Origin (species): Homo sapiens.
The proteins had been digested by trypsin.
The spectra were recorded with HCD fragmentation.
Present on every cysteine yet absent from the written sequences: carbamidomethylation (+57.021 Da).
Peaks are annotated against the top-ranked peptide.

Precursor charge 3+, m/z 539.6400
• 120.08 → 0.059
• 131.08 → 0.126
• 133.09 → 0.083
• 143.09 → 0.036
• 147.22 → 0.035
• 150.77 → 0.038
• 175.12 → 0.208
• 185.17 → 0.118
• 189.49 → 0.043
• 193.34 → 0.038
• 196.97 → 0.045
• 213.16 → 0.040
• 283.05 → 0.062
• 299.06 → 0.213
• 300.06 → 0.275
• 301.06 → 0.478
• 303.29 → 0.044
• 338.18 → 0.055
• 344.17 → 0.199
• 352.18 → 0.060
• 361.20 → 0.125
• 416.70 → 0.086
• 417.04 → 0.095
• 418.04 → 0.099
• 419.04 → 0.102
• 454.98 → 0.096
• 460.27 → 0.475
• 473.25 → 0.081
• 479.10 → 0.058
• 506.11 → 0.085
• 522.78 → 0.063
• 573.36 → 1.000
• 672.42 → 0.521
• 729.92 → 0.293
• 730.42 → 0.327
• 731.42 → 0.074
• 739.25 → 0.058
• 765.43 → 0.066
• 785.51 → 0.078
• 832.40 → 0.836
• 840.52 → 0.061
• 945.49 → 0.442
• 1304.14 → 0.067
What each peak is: 175.12 y1, 361.20 y2, 460.27 y3, 573.36 y4, 672.42 y5, 785.51 y6, 729.92 y12^2, 765.43 y13^2, 352.18 b7^2, 832.40 b8, 416.70 b8^2, 945.49 b9, 473.25 b9^2, 522.78 b10^2, 344.17 y2-NH3, 131.08 a2, 185.17 int LV-CO, 213.16 int LV, 120.08 F immonium, 730.42 y12^2+i
Proposed peptides:
* SASRPGFELVIVWR (99%)
Molecular formula: C75H117N21O19
Theoretical neutral mass: 1615.8835 Da
Error: +9.1 ppm
Matched intensity: 70%
Bonds covered: 9 of 13
Measured neutral mass: 1615.898 Da
Order taken from the database: S3-F7